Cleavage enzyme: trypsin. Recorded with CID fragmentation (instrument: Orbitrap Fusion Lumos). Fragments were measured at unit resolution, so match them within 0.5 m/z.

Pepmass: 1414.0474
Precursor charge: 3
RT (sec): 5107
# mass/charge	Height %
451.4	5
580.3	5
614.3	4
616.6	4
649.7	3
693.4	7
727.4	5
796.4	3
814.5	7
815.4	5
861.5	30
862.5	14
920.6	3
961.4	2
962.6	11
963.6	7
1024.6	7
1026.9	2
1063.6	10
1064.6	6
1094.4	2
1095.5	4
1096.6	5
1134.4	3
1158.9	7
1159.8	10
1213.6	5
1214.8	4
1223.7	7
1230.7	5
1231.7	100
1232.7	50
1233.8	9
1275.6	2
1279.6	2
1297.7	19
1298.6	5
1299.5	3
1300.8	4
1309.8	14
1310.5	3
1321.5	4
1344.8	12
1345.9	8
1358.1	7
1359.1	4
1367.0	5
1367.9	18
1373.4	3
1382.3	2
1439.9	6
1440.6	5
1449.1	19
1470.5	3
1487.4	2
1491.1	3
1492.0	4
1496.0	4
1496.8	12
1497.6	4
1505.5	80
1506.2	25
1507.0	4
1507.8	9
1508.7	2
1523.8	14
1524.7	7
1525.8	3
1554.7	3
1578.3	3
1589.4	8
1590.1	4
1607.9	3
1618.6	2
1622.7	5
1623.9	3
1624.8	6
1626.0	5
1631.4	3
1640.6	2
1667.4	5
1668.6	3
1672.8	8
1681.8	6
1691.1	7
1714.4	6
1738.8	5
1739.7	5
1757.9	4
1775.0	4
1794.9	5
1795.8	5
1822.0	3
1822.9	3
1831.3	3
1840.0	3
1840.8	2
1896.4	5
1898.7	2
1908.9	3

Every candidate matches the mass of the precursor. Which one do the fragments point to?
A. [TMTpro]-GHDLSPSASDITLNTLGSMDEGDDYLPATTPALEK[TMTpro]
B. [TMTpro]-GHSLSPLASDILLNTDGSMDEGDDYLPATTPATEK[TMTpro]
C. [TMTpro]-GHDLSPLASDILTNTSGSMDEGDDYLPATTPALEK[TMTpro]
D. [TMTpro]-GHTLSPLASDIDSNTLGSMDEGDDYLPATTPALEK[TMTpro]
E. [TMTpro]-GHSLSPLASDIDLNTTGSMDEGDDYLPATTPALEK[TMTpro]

C, namely [TMTpro]-GHDLSPLASDILTNTSGSMDEGDDYLPATTPALEK[TMTpro]. Count the b and y ions that match: 28 for A, 8 for B, 34 for C, 25 for D and 26 for E.

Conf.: confident
Assignments: 451.4 y1+ | 580.3 y2+ | 614.3 b3+ | 693.4 y3+ | 727.4 b4+ | 796.4 b5-H2O+ | 814.5 b5+ | 861.5 y5+ | 862.5 y5+ iso1 | 962.6 y6+ | 963.6 y6+ iso1 | 1024.6 b7+ | 1063.6 y7+ | 1064.6 y7+ iso1 | 1095.5 b8+ | 1223.7 b21++ | 1231.7 y9+ | 1232.7 y9+ iso1 | 1279.6 b10-H2O+ | 1297.7 b10+ | 1298.6 b10+ iso1 | 1309.8 b23++ | 1344.8 y10+ | 1345.9 y10+ iso1 | 1449.1 b25++ | 1505.5 b26++ | 1507.8 y11+ | 1508.7 y11+ iso1 | 1523.8 b12+ | 1524.7 b12+ iso1 | 1624.8 b13+ | 1626.0 b13+ iso1 | 1794.9 y14+ | 1795.8 y14+ iso1 | 1840.0 b15+ | 1840.8 b15+ iso1